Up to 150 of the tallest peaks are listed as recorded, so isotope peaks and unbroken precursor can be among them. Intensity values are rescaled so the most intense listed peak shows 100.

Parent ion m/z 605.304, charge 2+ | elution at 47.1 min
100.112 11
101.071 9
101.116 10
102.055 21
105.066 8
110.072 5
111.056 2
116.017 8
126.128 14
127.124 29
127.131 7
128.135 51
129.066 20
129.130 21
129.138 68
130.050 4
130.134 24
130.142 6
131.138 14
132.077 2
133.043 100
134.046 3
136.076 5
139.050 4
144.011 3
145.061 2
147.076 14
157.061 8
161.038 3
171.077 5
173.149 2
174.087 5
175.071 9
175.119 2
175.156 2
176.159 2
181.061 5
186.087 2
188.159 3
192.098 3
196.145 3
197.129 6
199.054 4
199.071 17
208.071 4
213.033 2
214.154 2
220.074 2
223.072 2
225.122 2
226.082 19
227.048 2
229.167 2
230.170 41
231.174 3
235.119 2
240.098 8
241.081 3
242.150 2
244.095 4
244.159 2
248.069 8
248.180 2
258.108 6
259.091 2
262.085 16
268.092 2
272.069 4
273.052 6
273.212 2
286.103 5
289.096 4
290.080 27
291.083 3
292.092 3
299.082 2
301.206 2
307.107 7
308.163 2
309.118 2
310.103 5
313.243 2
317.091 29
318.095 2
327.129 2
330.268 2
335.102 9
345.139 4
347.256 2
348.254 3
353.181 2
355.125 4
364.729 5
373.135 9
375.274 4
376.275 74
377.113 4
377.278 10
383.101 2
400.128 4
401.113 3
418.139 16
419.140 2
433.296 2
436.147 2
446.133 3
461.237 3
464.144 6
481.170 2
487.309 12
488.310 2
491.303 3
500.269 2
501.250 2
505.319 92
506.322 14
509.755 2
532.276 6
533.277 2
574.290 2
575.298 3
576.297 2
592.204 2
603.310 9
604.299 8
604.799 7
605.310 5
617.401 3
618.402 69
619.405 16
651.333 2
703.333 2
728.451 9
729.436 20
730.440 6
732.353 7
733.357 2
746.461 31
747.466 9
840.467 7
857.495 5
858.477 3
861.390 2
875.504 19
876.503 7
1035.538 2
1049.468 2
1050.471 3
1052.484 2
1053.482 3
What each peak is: {"376.28": "y1", "505.32": "y2", "618.40": "y3", "746.46": "y4", "875.50": "y5", "1035.54": "y6", "175.07": "b2", "335.10": "b3", "464.14": "b4", "592.20": "b5", "487.31": "y2-H2O", "728.45": "y4-H2O", "729.44": "y4-NH3", "364.73": "y4-H2O 2+", "857.50": "y5-H2O", "858.48": "y5-NH3", "509.76": "y6-NH3 2+", "157.06": "b2-H2O", "317.09": "b3-H2O", "446.13": "b4-H2O", "147.08": "a2", "307.11": "a3", "436.15": "a4", "214.15": "internal-QL-CO", "220.07": "internal-SC(cam)-CO", "240.10": "internal-EQ-H2O", "242.15": "internal-QL", "248.07": "internal-SC(cam)", "258.11": "internal-EQ", "262.09": "internal-C(cam)E-CO", "272.07": "internal-C(cam)E-H2O", "290.08": "internal-C(cam)E", "377.11": "internal-SC(cam)E", "400.13": "internal-C(cam)EQ-H2O", "418.14": "internal-C(cam)EQ", "101.07": "Imm-Q", "102.06": "Imm-E", "133.04": "Imm-C(cam)", "230.17": "cleaved tag", "126.13": "reporter ion", "127.12": "reporter ion", "127.13": "reporter ion", "128.14": "reporter ion", "129.13": "reporter ion", "129.14": "reporter ion", "130.13": "reporter ion", "130.14": "reporter ion", "131.14": "reporter ion", "134.05": "Imm-C(cam) M+1", "231.17": "cleaved tag M+1", "291.08": "internal-C(cam)E M+1", "318.10": "b3-H2O M+1", "377.28": "y1 M+1", "419.14": "internal-C(cam)EQ M+1", "488.31": "y2-H2O M+1", "506.32": "y2 M+1", "619.41": "y3 M+1", "730.44": "y4-NH3 M+1", "747.47": "y4 M+1", "876.50": "y5 M+1"}
Likeliest peptide: SSC(cam)EQLEK(tmt)
Assignment confidence: 0.99
Modifications: carbamidomethylation on C3 and a TMT 6/10/11-plex tag on K8; Cleavages seen: 6 of 7; Precursor neutral mass: 1208.593 Da

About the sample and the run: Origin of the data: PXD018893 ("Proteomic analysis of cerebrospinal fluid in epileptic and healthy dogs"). The sample comes from Canis lupus familiaris. Protein cleavage by trypsin. Instrument for these spectra: Q Exactive Plus.